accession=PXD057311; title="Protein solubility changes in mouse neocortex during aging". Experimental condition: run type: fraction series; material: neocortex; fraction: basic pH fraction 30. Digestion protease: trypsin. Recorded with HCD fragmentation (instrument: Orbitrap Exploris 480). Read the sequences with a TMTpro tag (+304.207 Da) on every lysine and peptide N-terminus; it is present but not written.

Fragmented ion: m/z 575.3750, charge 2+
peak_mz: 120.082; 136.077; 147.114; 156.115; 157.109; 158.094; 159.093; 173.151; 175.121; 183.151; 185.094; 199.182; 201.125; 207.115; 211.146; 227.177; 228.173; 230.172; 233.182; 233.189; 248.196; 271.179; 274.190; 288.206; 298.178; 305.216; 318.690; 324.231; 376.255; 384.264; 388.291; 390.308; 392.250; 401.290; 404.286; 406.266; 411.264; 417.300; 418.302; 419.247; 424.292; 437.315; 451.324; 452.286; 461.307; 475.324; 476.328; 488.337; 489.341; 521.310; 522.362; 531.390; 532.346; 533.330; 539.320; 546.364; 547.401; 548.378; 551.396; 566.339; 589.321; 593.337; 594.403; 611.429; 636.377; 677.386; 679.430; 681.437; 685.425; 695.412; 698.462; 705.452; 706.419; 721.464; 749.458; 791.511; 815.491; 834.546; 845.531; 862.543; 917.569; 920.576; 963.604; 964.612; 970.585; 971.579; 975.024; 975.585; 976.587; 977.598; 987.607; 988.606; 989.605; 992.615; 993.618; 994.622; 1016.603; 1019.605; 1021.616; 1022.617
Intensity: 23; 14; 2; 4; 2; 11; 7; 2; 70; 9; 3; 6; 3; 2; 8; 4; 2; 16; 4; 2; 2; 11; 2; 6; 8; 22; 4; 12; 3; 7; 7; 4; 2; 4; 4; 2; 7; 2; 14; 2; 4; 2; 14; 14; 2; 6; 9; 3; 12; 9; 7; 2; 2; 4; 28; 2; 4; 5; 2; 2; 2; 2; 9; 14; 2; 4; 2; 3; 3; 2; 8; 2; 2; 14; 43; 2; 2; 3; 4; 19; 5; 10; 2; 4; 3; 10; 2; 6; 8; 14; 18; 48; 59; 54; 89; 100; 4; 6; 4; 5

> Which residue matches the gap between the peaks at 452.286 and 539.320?
The spacing of 87.034 matches serine (S), whose residue mass is 87.032.

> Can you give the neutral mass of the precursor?
1148.735 Da, i.e. (m/z − 1.00728) × 2.

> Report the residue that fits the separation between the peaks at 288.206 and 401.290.
The gap amounts to 113.084; the matching residue is leucine or isoleucine (L/I) at residue mass 113.084.

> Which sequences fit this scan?
FSPILIR (0.98)

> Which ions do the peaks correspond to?
175.12	y1
288.21	y2
401.29	y3
611.43	y5
698.46	y6
452.29	b1
539.32	b2
636.38	b3
749.46	b4
862.54	b5
157.11	y1-18
158.09	y1-17
271.18	y2-17
384.26	y3-17
594.40	y5-17
681.44	y6-17
521.31	b2-18
424.29	a1
721.46	a4
834.55	a5
298.18	int SPI
324.23	int PIL
411.26	int SPIL
437.32	int PILI
120.08	imm. F
305.22	intact tag